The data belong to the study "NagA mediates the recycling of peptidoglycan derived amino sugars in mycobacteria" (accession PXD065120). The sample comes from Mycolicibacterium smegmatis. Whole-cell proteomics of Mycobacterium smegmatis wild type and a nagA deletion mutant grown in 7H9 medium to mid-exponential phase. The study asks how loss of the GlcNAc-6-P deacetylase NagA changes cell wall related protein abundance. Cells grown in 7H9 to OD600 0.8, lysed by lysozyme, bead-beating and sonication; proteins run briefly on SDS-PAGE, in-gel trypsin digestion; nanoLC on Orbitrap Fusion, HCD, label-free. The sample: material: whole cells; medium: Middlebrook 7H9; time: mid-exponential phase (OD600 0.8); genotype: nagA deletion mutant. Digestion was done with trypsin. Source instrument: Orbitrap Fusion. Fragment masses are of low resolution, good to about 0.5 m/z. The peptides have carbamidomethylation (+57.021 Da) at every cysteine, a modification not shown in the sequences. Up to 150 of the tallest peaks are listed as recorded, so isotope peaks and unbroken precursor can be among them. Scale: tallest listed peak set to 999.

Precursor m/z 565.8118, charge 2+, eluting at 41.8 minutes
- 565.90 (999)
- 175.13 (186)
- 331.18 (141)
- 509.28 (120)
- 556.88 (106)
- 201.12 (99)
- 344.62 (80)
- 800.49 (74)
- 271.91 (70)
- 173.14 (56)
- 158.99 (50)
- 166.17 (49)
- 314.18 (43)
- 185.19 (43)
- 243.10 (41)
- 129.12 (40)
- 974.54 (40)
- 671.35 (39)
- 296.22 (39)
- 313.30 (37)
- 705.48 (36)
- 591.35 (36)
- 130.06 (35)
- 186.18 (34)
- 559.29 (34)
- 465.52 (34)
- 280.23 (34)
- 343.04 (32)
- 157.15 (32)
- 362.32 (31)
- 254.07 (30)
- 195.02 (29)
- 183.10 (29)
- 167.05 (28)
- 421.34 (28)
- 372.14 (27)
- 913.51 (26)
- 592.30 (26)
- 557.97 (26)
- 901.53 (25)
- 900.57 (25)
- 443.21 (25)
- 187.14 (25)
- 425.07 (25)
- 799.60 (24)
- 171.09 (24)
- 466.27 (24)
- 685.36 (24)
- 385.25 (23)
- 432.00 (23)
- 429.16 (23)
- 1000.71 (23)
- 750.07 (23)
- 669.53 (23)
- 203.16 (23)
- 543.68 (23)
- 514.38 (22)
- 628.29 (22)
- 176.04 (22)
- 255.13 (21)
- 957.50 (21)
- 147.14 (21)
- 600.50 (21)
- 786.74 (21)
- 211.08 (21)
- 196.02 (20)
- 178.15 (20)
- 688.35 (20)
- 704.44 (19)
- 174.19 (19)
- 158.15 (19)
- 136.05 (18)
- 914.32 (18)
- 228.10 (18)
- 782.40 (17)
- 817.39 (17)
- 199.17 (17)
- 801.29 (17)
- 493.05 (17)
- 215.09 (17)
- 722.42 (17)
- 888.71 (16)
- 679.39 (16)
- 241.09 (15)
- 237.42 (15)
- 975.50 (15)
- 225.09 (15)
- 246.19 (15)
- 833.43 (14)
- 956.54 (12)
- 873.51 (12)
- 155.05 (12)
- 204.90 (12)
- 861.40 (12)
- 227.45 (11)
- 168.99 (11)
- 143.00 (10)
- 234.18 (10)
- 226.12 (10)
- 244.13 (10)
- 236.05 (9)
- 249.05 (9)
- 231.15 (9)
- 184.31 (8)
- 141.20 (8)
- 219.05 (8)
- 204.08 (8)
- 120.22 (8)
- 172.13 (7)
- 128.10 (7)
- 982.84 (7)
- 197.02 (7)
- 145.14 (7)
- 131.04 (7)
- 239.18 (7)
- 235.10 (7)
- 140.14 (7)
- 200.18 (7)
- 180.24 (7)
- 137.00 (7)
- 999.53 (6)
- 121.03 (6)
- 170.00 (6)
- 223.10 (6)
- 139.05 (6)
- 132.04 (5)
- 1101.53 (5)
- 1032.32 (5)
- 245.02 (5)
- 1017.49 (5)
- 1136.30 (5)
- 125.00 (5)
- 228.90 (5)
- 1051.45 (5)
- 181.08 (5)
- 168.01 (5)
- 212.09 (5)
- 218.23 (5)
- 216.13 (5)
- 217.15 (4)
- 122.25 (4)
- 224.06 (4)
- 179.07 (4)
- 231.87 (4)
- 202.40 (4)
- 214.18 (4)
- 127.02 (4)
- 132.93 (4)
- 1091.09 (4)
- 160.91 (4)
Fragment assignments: 175.13 y_1, 331.18 y_2, 559.29 y_4, 280.23 y_4++, 688.35 y_5, 344.62 y_5++, 817.39 y_6, 1017.49 y_8, 509.28 y_8++, 201.12 b_2, 314.18 b_3, 443.21 b_4, 685.36 b_6, 800.49 b_7, 956.54 b_8, 429.16 y_3-NH3, 671.35 y_5-NH3, 913.51 y_7-NH3, 999.53 y_8-H2O, 183.10 b_2-H2O, 296.22 b_3-H2O, 782.40 b_7-H2O, 173.14 a_2, 556.88 precursor-H2O++, 801.29 b_7 M+1, 914.32 y_7-NH3 M+1
Best match: LSLEELDRR (99%)
Formula: C47H83N15O17; Theoretical neutral mass: 1129.6091 Da; Precursor error: -0.1 ppm; Share of listed intensity explained: 30%; Cleavages seen: 8 of 8; Neutral mass: 1129.609 Da; Order taken from the database: none